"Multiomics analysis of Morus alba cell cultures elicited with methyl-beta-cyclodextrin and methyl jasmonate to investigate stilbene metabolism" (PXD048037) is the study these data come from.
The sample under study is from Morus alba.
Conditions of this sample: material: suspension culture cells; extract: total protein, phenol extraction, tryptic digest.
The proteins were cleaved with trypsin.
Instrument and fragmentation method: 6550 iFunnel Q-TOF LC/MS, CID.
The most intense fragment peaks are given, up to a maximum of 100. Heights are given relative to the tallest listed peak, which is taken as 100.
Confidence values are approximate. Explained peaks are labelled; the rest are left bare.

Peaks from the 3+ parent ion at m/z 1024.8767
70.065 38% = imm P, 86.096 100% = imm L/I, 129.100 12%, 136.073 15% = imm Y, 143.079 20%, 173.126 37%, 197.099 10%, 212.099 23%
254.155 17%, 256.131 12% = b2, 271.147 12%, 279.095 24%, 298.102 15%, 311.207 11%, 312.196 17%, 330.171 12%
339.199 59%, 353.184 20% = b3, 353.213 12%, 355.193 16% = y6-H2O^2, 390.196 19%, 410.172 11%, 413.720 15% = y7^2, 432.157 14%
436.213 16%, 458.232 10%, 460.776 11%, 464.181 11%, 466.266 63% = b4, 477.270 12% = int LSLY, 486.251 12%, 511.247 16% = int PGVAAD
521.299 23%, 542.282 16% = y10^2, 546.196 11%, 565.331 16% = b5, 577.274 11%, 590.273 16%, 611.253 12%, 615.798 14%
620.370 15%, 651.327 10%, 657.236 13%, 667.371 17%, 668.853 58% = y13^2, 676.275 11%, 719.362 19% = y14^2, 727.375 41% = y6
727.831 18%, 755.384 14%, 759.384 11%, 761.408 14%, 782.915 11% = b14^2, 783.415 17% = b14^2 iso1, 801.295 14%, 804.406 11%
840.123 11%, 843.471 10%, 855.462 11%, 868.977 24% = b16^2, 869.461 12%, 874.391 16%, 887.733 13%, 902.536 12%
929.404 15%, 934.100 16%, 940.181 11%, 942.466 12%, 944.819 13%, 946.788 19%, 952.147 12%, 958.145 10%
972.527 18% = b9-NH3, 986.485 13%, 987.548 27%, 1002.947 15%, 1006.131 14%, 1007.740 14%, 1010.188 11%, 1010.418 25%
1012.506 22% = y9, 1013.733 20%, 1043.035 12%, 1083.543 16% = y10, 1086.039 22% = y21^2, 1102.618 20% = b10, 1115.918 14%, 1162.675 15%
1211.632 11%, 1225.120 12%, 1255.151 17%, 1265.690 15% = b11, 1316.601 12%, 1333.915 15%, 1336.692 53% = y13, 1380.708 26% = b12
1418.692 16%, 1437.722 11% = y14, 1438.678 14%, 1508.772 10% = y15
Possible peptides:
1. [Formyl]-LNPLVSHLSLYDIAATPGVAADVSHINTR 90%
Modifications: formylation on the N-terminus; Molecular formula: C136H218N38O43; Monoisotopic mass: 3071.6040 Da; Precursor mass error: +1.4 ppm; Explained intensity: 40%; Cleavages seen: 15 of 28; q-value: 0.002; Measured neutral mass: 3071.608 Da; Stretches of unproven order: L1-N2, S6-L8, S9-L10, I13-A14, P17-V19, A21-D22, S24-R29